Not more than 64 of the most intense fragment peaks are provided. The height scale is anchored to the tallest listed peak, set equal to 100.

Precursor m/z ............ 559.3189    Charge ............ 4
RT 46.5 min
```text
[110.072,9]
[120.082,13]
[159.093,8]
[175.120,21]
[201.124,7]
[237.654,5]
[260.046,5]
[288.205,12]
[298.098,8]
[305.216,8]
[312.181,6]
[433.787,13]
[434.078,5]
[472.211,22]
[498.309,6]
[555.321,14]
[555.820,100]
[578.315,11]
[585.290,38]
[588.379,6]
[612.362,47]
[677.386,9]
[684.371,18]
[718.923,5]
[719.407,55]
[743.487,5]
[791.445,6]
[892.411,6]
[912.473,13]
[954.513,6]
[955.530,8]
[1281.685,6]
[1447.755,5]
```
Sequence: (+304.21)-EK(+304.21)EDLVDLVLC(+57.02)HR
Conf.: 99%
Chemical formula: C85[13C]14H166N22[15N]4O29S | Explained intensity: 74% | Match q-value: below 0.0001 | Protein match: E3 ubiquitin-protein ligase RNF34 (Rnf34, Q99KR6) | Residues: 139-151 | Precursor neutral mass: 2233.246 Da
Assigned peaks:
  110.07 H immonium
  175.12 y1
  298.10 int C(+57.02)H
  305.22 intact tag
  312.18 y2
  433.79 b2^2
  472.21 y3
  498.31 b3^2
  555.82 b4^2
  585.29 y4
  612.36 b5^2
  677.39 int K(+304.21)ED
  684.37 y5
  719.41 b7^2
  912.47 y7

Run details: Species of origin: Mus musculus. Medial prefrontal cortex lysed in SDS buffer with protease inhibitors, reduced with DTT, alkylated with iodoacetamide, acetone precipitated, digested, TMT labelled; LC-MS/MS on Orbitrap Fusion Lumos. Sample conditions: material: medial prefrontal cortex. The proteins had been digested by trypsin. Spectra from Orbitrap Fusion Lumos.